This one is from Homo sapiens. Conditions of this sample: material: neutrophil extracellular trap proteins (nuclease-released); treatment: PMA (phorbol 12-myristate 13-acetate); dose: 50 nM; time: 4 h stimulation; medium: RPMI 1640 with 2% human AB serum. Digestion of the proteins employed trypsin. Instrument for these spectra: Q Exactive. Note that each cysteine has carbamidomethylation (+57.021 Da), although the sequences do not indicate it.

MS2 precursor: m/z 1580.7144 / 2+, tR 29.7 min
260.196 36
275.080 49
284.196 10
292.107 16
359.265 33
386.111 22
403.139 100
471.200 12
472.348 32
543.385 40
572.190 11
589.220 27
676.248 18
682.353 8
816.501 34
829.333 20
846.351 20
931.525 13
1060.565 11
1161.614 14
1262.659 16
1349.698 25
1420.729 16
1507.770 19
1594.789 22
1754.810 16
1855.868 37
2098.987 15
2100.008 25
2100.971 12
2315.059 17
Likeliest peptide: CNQWSGLSEGSVTCSSASTTEDCIALVLK, 99%
PTMs: only the fixed ones
Mass error: -0.5 ppm
Explained intensity: 90%
From protein: Lactotransferrin (LTF, P02788)
Taxon: Homo sapiens
Precursor neutral mass: 3159.414 Da
Annotation: y2 at 260.196; b2 at 275.080; int(ALV) at 284.196; y3 at 359.265; b3-NH3 at 386.111; b3 at 403.139; y4 at 472.348; y5 at 543.385; b4-NH3 at 572.190; b4 at 589.220; b5 at 676.248; y7 at 816.501; b7-NH3 at 829.333; b7 at 846.351; y8 at 931.525; y9 at 1060.565; y10 at 1161.614; y11 at 1262.659; y12 at 1349.698; y13 at 1420.729; y14 at 1507.770; y15 at 1594.789; y16 at 1754.810; y17 at 1855.868; y20 at 2098.987; y22 at 2315.059